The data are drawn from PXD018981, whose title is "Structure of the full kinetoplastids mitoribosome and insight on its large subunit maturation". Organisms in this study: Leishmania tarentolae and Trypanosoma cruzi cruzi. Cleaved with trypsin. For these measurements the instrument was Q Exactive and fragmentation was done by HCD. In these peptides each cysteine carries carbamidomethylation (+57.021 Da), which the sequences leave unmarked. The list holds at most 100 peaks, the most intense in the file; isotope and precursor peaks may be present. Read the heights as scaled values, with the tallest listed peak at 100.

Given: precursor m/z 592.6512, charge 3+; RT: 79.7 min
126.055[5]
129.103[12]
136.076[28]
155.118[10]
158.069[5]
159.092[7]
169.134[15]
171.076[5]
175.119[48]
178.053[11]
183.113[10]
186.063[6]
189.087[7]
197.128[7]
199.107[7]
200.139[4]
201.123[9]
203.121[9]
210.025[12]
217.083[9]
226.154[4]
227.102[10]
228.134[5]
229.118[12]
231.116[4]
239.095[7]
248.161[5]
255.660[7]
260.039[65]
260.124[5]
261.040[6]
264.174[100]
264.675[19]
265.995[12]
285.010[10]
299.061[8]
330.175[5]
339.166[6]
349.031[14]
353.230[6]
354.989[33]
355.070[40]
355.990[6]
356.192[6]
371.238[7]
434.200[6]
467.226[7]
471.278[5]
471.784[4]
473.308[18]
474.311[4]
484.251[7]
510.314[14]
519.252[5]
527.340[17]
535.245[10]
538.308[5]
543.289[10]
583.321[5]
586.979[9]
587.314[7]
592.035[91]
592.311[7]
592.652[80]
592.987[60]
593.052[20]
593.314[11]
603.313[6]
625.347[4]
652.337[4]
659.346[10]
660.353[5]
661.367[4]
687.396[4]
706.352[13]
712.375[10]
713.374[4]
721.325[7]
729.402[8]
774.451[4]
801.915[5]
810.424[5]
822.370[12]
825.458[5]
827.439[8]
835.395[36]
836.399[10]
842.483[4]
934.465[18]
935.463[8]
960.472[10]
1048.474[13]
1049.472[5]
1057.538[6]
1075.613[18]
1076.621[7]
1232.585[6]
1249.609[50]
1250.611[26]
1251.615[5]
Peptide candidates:
  RVSEAYEVLSDPVRR | 99%
PTMs: none
Molecular formula: C76H126N24O25
Calculated mass: 1774.9326 Da
Precursor mass error: -0.5 ppm
Explained intensity: 46%
Cleavages seen: 8 of 14
Protein's organism: Leishmania tarentolae
Residues whose order the peaks leave open: V2-A5, S10-D11, P12-R14
Ions assigned: Y immonium at 136.076 | y1 at 175.119 | y4-NH3++ at 255.660 | y4++ at 264.174 | y4++ M+1 at 264.675 | PVR internal at 353.230 | y8++ at 471.278 | y8++ M+1 at 471.784 | y4-NH3 at 510.314 | y4 at 527.340 | b5 at 543.289 | p-NH3+++ at 586.979 | p-NH3+++ M+1 at 587.314 | p+++ at 592.652 | p+++ M+1 at 592.987 | y5-NH3 at 625.347 | b6 at 706.352 | y6-NH3 at 712.375 | y6-NH3 M+1 at 713.374 | y6 at 729.402 | y14-NH3++ at 801.915 | y14++ at 810.424 | y7-NH3 at 825.458 | b7 at 835.395 | b7 M+1 at 836.399 | y7 at 842.483 | b8 at 934.465 | b8 M+1 at 935.463 | b11-NH3 at 1232.585 | b11 at 1249.609 | b11 M+1 at 1250.611 | b11 M+2 at 1251.615